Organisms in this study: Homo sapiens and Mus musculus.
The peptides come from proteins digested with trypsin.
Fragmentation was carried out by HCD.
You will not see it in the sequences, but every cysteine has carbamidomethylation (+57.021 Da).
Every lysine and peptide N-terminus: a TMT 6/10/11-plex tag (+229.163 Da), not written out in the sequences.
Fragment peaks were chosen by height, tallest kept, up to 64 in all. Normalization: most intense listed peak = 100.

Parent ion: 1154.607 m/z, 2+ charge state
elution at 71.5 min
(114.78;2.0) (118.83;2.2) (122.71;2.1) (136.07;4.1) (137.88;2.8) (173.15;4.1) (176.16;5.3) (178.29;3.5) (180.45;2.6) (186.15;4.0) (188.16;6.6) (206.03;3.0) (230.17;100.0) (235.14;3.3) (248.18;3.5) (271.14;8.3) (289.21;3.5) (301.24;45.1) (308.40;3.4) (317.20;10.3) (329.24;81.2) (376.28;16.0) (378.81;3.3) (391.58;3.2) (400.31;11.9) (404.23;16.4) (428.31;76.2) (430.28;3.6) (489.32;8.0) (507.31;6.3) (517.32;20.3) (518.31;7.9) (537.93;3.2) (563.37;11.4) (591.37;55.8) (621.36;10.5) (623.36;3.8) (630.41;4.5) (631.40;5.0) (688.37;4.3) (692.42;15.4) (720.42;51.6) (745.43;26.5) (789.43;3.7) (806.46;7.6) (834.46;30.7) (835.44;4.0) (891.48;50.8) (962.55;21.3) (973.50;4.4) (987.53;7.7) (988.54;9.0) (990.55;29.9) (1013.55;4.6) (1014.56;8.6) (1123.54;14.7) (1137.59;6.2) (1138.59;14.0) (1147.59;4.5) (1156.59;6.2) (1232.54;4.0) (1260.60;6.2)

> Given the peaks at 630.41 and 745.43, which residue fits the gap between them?
The distance between the peaks is 115.02, which fits the residue mass of aspartate (D), 115.03.

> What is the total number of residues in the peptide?
16 residues.

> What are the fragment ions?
{"230.17": "tag ion", "720.42": "y4+", "745.43": "b5+", "517.32": "b3+", "404.23": "b2+", "376.28": "y1+", "621.36": "y3+", "317.20": "b1+", "988.54": "b7+ isotope", "489.32": "a3+", "987.53": "b7+", "507.31": "y2+", "630.41": "b4+", "289.21": "a1+"}

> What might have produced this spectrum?
SSLLDQNLTEEEVNMK
Probability: 0.99